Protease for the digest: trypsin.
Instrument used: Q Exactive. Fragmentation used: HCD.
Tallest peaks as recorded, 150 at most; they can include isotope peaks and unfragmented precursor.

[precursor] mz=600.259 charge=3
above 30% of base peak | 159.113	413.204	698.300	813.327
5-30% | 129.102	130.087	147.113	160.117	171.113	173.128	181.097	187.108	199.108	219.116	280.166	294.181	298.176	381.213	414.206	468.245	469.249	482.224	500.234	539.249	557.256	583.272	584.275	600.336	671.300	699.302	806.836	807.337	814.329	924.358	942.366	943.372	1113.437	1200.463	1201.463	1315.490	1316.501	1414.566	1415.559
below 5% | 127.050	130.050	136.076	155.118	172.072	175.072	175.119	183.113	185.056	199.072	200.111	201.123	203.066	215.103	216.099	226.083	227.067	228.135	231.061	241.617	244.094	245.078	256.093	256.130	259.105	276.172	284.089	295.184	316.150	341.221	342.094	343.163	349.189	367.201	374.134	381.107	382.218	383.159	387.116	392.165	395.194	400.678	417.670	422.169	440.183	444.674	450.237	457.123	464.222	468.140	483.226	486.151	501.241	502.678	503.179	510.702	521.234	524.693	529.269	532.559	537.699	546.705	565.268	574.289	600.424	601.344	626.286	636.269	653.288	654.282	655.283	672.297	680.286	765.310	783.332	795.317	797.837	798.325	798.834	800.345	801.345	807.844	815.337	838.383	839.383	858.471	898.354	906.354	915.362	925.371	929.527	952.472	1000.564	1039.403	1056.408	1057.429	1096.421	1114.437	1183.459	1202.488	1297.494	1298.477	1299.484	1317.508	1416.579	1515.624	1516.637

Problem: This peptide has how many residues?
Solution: Its length is 17 residues.

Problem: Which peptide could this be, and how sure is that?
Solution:
  SVPTVDSGNEDDDSSFK 99%

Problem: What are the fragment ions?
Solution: {"159.113": "a2+", "813.327": "y7+", "698.300": "y6+", "413.204": "internal PTVD", "583.272": "y5+", "468.245": "y4+", "187.108": "b2+", "199.108": "internal PT", "181.097": "internal PT-H2O", "942.366": "y8+", "814.329": "y7+ iso1", "294.181": "y2+", "147.113": "y1+", "171.113": "internal PT-CO", "381.213": "y3+", "280.166": "internal VPT-H2O", "1315.490": "y12+", "699.302": "y6+ iso1", "806.836": "y15++", "1200.463": "y11+", "500.234": "internal PTVDS", "129.102": "y1-H2O+", "414.206": "internal PTVD iso1", "1113.437": "y10+", "1316.501": "y12+ iso1", "943.372": "y8+ iso1", "807.337": "y15++ iso1", "924.358": "y8-H2O+", "130.087": "y1-NH3+", "298.176": "internal VPT", "173.128": "internal TV-CO", "557.256": "internal PTVDSG", "469.249": "y4+ iso1", "160.117": "a2+ iso1", "584.275": "y5+ iso1", "1414.566": "y13+", "1201.463": "y11+ iso1", "1415.559": "y13+ iso1", "244.094": "internal NE", "1056.408": "y9+", "231.061": "internal DD", "1298.477": "y12-NH3+", "680.286": "y6-H2O+", "203.066": "internal DS", "201.123": "internal TV", "798.325": "y15-NH3++", "1515.624": "y14+", "1114.437": "y10+ iso1", "1516.637": "y14+ iso1", "316.150": "internal TVD", "795.317": "y7-H2O+", "815.337": "y7+ iso2", "382.218": "y3+ iso1", "367.201": "b4-H2O+", "227.067": "internal ED-H2O", "172.072": "internal GN", "807.844": "y15++ iso2", "1299.484": "y12-NH3+ iso1", "259.105": "internal SGN", "226.083": "internal NE-H2O", "1317.508": "y12+ iso2", "175.072": "internal SS", "200.111": "internal PT iso1", "1297.494": "y12-H2O+", "450.237": "y4-H2O+", "245.078": "internal ED", "185.056": "internal DS-H2O", "797.837": "y15-H2O++", "216.099": "internal NE-CO", "215.103": "internal VD", "183.113": "internal TV-H2O", "565.268": "y5-H2O+", "839.383": "b9-H2O+", "276.172": "y2-H2O+", "295.184": "y2+ iso1", "501.241": "internal PTVDS iso1", "798.834": "y15-NH3++ iso1"}